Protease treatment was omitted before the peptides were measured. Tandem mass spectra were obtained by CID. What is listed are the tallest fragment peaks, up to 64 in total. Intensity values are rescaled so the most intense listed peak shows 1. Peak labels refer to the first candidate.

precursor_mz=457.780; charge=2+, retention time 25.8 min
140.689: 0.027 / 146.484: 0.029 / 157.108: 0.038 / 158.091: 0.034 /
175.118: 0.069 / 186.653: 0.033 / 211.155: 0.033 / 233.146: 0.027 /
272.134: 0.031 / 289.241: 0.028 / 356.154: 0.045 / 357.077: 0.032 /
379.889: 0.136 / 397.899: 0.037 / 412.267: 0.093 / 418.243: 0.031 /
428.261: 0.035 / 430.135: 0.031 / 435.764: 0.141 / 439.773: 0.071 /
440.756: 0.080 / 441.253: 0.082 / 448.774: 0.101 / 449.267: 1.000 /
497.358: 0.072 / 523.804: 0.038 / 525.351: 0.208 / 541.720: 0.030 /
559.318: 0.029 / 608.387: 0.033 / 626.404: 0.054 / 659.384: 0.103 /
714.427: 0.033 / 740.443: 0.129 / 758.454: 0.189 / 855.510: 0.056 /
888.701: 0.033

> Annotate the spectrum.
- y1, 175.118
- y6, 659.384
- y7, 758.454
- b4, 412.267
- b5, 525.351
- b6, 626.404
- b7, 740.443
- y1-H2O, 157.108
- y1-NH3, 158.091
- y2-NH3, 272.134
- b6-H2O, 608.387
- a5, 497.358
- precursor-H2O++, 448.774
- precursor-NH3++, 449.267

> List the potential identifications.
RVGVITNR
Conf.: secure

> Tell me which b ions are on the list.
b4, b5, b6 and b7.

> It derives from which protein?
Small ribosomal subunit protein eS4, Y isoform 1 (RPS4Y1, P22090), residues 191 to 198; number of other genes with the same peptide: 1.

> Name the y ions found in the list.
y1, y6 and y7.

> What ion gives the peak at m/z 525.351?
m/z 525.351 = b5; the first 5 residues (RVGVI), charge 1+.